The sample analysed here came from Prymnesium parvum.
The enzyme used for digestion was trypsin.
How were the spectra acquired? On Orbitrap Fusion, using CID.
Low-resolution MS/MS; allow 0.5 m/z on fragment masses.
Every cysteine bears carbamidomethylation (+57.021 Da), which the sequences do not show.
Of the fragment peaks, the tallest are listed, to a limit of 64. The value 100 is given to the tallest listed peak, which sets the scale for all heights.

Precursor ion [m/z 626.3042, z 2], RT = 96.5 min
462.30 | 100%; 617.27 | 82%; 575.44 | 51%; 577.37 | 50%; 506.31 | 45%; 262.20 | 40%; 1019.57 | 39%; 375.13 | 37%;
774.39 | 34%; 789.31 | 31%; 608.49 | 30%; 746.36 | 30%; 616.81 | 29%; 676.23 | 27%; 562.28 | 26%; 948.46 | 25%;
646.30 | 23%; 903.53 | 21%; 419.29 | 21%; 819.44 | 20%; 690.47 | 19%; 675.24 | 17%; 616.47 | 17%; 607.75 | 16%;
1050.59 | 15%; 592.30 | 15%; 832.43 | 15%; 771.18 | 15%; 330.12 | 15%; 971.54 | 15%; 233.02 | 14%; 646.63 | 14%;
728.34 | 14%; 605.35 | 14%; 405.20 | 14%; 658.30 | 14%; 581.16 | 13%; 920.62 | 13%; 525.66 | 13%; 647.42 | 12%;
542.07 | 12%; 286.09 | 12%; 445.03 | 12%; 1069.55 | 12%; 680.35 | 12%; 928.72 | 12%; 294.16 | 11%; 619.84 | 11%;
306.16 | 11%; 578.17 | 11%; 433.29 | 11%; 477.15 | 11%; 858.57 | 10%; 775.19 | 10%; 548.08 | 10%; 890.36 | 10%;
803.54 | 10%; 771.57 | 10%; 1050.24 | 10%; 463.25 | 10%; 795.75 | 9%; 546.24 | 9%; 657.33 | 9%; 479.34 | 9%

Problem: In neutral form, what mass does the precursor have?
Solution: 1250.594 Da, the result of (m/z minus 1.00728) times 2.

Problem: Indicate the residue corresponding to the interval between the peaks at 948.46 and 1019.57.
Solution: Gap of 71.11 observed, consistent with residue mass 71.04 for alanine (A).

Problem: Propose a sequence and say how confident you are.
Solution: {"MTAEELASLMR": "99%"}

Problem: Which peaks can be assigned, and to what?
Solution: 233.02 -> b(2), 286.09 -> b(3)-H2O, 306.16 -> y(2), 405.20 -> a(4), 419.29 -> y(3), 433.29 -> b(4), 506.31 -> y(4), 562.28 -> b(5), 577.37 -> y(5), 578.17 -> y(5) M+1, 617.27 -> parent-H2O++, 657.33 -> b(6)-H2O, 675.24 -> b(6), 690.47 -> y(6), 728.34 -> b(7)-H2O, 746.36 -> b(7), 819.44 -> y(7), 948.46 -> y(8), 1019.57 -> y(9)

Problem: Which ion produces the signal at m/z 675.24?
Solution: Peak m/z 675.24 -> b(6): the first 6 residues (MTAEEL), charge 1+.

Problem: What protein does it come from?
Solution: Uncharacterized protein (AB1Y20_001605, A0AB34K8S4), residues 465 to 475.

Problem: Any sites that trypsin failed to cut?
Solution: No missed sites.